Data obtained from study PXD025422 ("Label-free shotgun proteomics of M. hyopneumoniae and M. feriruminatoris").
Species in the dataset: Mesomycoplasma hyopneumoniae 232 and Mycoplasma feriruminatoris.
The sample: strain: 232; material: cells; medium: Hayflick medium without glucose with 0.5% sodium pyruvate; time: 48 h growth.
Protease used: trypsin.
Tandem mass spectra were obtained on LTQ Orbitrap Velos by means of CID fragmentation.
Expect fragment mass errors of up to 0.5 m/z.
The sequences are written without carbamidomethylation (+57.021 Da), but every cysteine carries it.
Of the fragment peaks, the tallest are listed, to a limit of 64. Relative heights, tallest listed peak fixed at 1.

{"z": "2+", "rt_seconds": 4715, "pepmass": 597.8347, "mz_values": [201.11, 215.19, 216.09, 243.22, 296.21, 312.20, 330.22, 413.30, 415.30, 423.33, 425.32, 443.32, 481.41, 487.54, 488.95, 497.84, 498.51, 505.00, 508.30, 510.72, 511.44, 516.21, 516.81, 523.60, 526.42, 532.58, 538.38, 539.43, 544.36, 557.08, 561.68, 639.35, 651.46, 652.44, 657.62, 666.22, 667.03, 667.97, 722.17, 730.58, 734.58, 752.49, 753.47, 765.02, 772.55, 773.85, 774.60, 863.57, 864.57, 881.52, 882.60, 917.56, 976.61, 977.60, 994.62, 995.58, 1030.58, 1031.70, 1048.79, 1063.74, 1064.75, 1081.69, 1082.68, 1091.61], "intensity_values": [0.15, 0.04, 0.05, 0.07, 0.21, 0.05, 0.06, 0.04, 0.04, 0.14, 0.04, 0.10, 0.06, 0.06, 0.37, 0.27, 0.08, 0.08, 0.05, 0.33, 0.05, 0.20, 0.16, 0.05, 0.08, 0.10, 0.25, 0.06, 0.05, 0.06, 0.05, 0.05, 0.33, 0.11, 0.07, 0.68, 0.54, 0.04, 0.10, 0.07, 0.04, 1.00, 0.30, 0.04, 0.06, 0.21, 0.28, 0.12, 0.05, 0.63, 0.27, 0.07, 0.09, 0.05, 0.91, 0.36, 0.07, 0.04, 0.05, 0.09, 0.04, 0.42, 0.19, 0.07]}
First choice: ISLETIDYIK (confidence 50%) / ISLETIDYLK (confidence 50%)
These differ only by I and L, which have the same mass.
Peak annotations for the leading candidate:
201.11,b2
243.22,y2-NH3
296.21,b3-H2O
415.30,a4
423.33,y3
425.32,b4-H2O
443.32,b4
488.95,y8-H2O^2
497.84,y8^2
526.42,b5-H2O
532.58,y9-H2O^2
538.38,y4
539.43,y4 M+1
544.36,b5
639.35,b6-H2O
651.46,y5
652.44,y5 M+1
734.58,y6-H2O
752.49,y6
753.47,y6 M+1
772.55,b7
863.57,y7-H2O
881.52,y7
882.60,y7 M+1
917.56,b8-H2O
976.61,y8-H2O
994.62,y8
995.58,y8 M+1
1030.58,b9-H2O
1031.70,b9-H2O M+1
1081.69,y9
1082.68,y9 M+1